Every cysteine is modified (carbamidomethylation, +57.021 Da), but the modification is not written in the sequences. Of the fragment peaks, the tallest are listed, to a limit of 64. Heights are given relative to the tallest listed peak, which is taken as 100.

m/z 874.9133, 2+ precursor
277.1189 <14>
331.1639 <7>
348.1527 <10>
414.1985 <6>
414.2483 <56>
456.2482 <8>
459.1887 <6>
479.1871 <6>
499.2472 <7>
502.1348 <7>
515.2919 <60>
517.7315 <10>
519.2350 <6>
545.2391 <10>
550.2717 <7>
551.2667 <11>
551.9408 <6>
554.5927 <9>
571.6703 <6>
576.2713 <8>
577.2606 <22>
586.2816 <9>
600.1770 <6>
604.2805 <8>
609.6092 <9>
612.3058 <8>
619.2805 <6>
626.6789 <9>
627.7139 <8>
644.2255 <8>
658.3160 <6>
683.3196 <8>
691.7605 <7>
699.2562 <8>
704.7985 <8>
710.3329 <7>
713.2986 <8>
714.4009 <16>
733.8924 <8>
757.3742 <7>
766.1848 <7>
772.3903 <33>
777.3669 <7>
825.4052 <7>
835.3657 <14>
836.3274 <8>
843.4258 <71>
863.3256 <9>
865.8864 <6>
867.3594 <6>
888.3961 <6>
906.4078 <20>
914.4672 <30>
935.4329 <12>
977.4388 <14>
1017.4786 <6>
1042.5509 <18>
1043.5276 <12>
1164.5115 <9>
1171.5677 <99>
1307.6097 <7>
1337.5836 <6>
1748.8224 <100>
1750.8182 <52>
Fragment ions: precursor+ 1748.8224, y12+ 1171.5677, y9+ 843.4258, y5+ 515.2919, y4+ 414.2483, y8+ 772.3903, y10+ 914.4672, b8+ 906.4078, b2+ 277.1189, b9+ 977.4388, b7+ 835.3657, b3+ 348.1527, y12++ 586.2816, y9-H2O+ 825.4052, b4+ 479.1871, b8-H2O+ 888.3961
Best match: FEAMVEQAAGEATPAAR (near certain, 98%)
Modified residues: none
Calculated mass: 1747.8199 Da
Share of listed intensity explained: 55%
Bond coverage: 9 of 16
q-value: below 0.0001
Protein: TetR-family transcriptional regulator (CCNA_03296, A0A0H3CCR9)
Position in protein: 78-94
Measured neutral mass: 1747.812 Da
Order not fixed by the main ion series: F1-E2, E6-Q7, G10-A12, P14-R17

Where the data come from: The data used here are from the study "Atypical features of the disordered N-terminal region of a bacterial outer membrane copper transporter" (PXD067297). Sampled organism(s): Caulobacter vibrioides NA1000. Recorded for this sample: strain: NA1000; medium: PYE. Enzyme: trypsin. Acquired on timsTOF Pro.